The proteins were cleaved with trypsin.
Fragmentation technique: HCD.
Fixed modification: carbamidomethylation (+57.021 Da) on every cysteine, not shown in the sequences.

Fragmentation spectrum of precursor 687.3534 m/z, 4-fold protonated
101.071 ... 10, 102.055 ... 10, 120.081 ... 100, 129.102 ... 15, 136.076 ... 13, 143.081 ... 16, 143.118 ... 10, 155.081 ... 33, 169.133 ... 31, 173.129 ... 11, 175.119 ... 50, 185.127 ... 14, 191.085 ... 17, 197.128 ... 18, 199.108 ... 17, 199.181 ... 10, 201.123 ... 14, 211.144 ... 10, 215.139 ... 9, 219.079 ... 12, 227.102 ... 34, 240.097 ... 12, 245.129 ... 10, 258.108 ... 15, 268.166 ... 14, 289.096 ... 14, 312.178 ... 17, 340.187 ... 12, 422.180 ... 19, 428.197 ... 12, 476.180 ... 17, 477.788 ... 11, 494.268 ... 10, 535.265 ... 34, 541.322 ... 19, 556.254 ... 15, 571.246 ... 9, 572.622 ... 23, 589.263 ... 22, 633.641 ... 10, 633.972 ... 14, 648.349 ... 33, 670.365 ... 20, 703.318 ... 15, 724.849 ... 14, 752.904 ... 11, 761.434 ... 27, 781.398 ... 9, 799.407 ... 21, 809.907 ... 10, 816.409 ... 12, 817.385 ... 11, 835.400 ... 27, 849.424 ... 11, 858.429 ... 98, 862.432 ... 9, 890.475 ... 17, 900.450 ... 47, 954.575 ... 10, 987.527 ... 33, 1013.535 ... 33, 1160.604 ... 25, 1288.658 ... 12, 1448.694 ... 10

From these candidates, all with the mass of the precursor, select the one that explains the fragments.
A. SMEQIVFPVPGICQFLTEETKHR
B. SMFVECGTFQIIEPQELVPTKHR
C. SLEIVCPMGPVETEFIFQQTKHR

Which one? A, SMEQIVFPVPGICQFLTEETKHR.

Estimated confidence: 0.90
Explained peaks:
immonium Q 101.071
immonium E 102.055
immonium F 120.081
internal-PG 155.081
internal-PV-CO 169.133
y1 175.119
a2 191.085
internal-PV 197.128
internal-LT 215.139
b2 219.079
internal-EQ-H2O 240.097
internal-FP 245.129
internal-EQ 258.108
internal-PGI 268.166
internal-CQ 289.096
y2 312.178
internal-PGIC 428.197
b4 476.180
y4 541.322
internal-PGICQ 556.254
y14 3+ 572.622
b5 589.263
y5 670.365
internal-PGICQF 703.318
y11 2+ 724.849
y12 2+ 781.398
y6 799.407
y13 2+ 809.907
b7-H2O 817.385
b7 835.400
y14-H2O 2+ 849.424
y14 2+ 858.429
y7 900.450
y8 1013.535
y9 1160.604
y10 1288.658
y11 1448.694